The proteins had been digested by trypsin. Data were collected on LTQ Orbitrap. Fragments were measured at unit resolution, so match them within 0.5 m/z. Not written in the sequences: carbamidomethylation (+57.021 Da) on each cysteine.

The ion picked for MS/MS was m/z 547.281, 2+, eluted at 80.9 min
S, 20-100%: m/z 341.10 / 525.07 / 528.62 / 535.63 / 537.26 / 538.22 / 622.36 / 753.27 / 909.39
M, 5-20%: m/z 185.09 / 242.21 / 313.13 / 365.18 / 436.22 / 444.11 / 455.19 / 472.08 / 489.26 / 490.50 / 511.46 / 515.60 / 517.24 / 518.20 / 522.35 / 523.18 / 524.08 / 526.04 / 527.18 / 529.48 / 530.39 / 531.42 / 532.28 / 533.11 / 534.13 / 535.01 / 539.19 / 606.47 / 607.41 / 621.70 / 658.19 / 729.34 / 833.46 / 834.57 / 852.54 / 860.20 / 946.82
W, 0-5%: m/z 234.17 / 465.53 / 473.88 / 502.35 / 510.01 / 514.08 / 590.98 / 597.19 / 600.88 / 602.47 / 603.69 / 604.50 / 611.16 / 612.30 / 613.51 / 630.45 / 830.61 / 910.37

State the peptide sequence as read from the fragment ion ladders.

The precursor appears at m/z 547.281 with charge 2+; its neutral mass is 1092.547 Da.

y series (read from the C-terminus; start 19.018, water plus a proton):
y2 234.17: +215.15 = maybe K/Q + S, or N + T; order not shown
y3 365.18: +131.01 = M
y4 436.22: +71.04 = A
y5 622.36: +186.14 = W
y6 753.27: +130.91 = M
y? 909.39: +156.12 = maybe R, or G + V; order not shown
Last y -> MH+ (whole peptide): 184.16 = maybe A + L/I, or P + S; order not shown

b ladder, read from the N-terminal end, beginning with a proton (1.007):
b2 185.09: +184.08 = maybe A + L/I, or P + S; order not shown
b3 242.21: +57.12 = G
b4 341.10: +98.89 = V
b5 472.08: +130.98 = M
b6 658.19: +186.11 = W
b7 729.34: +71.15 = A
b8 860.20: +130.86 = M
The gap from the last b ion to the whole peptide (MH+, less water) is 215.34, which corresponds to maybe K/Q + S, or N + T; order not shown

These singly charged ions give only part of the sequence: [184.08 Da]GVMWAM[215.15 Da].

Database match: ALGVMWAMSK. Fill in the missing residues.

AL accounts for the 184.08 gap (calc. 184.121).
SK accounts for the 215.15 gap (calc. 215.127).
The whole peptide comes to 1092.546 Da, against 1092.547 measured.

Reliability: confident, 99%
Fragment ions: [(909.39, "y8"), (753.27, "y6"), (538.22, "precursor-H2O 2+"), (622.36, "y5"), (341.10, "b4"), (658.19, "b6"), (860.20, "b8"), (313.13, "a4"), (436.22, "y4"), (472.08, "b5"), (185.09, "b2"), (729.34, "b7"), (365.18, "y3"), (242.21, "b3"), (234.17, "y2"), (910.37, "y8 13C")]